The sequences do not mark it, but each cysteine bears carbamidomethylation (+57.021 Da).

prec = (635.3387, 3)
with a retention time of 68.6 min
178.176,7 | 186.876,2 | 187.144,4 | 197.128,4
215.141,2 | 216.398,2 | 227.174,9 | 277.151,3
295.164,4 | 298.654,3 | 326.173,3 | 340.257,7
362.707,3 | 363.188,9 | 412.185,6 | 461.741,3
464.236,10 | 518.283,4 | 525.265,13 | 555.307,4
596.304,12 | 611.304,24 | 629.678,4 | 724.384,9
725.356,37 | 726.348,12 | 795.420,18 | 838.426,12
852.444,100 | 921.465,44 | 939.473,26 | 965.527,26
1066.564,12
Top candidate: PADQLAELTLGAIFTSEK (99%)
Molecular formula: C85H138N20O29 | Calculated mass: 1902.9939 Da | Explained intensity: 82% | Cleavages seen: 12 of 17 | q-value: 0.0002 | Protein: Asparagine--tRNA ligase, cytoplasmic (AsnRS, Q9V434) | Protein positions: 2-19 | Species: Drosophila melanogaster | Measured neutral mass: 1902.994 Da
Labelled peaks:
363.188	y3
464.236	y4
611.304	y5
724.384	y6
795.420	y7
852.444	y8
965.527	y9
1066.564	y10
412.185	b4
525.265	b5
596.304	b6
725.356	b7
838.426	b8
939.473	b9
921.465	b9-H2O

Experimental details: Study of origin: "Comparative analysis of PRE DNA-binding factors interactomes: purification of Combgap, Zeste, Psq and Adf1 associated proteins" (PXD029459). The sample comes from Drosophila melanogaster. The enzyme used for digestion was trypsin. Instrument: Orbitrap Fusion Lumos.